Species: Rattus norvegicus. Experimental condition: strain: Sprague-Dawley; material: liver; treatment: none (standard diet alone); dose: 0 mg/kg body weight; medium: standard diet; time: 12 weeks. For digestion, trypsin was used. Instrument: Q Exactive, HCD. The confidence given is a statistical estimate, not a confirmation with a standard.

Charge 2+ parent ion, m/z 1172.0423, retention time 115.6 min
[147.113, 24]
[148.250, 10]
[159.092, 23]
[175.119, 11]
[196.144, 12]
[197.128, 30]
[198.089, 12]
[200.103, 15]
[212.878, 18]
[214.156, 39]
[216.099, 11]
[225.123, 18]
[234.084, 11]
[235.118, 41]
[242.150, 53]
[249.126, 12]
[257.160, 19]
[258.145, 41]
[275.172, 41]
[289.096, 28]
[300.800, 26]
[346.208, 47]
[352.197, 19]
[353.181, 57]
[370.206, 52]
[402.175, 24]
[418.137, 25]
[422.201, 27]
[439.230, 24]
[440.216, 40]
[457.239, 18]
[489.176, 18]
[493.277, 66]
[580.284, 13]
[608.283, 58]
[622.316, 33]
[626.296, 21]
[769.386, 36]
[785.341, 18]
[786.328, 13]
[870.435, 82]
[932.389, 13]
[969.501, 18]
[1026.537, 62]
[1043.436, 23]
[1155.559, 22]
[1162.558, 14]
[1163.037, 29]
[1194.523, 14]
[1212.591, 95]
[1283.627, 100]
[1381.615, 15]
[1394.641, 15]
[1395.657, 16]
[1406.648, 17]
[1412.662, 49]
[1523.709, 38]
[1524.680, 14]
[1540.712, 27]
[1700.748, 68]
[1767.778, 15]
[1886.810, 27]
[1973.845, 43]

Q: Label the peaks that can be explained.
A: 147.11 is y1 +K; 275.17 is y2 +Q; 346.21 is y3 +A; 493.28 is y4 +F; 622.32 is y5 +E; 769.39 is y6 +F; 870.44 is y7 +T; 969.50 is y8 +V; 1026.54 is y9 +G; 1155.56 is y10 +E; 1212.59 is y11 +G; 1283.63 is y12 +A; 1412.66 is y13 +E; 1540.71 is y14 +Q; 1700.75 is y15 +C(cam); 1886.81 is y16 +W; 1973.85 is y17 +S; 242.15 is b2 +QL; 370.21 is b3 +Q; 457.24 is b4 +S; 257.16 is y2-H2O; 258.15 is y2-NH3; 1394.64 is y13-H2O; 1395.66 is y13-NH3; 1523.71 is y14-NH3; 225.12 is b2-NH3; 352.20 is b3-H2O; 353.18 is b3-NH3; 439.23 is b4-H2O; 440.22 is b4-NH3; 626.30 is b5-NH3; 785.34 is b6-H2O; 786.33 is b6-NH3; 1043.44 is b8-NH3; 214.16 is a2; 1163.04 is precursor-H2O²⁺; 198.09 is int(QS-H2O); 200.10 is int(AQ); 216.10 is int(QS); 289.10 is int(C(cam)Q); 402.18 is int(QSW); 418.14 is int(C(cam)QE); 489.18 is int(C(cam)QEA); 159.09 is imm. W

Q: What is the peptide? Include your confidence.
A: QLQSWC(cam)QEAGEGVTFEFAQK [0.99]

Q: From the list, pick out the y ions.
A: y1, y2, y3, y4, y5, y6, y7, y8, y9, y10, y11, y12, y13, y14, y15, y16 and y17.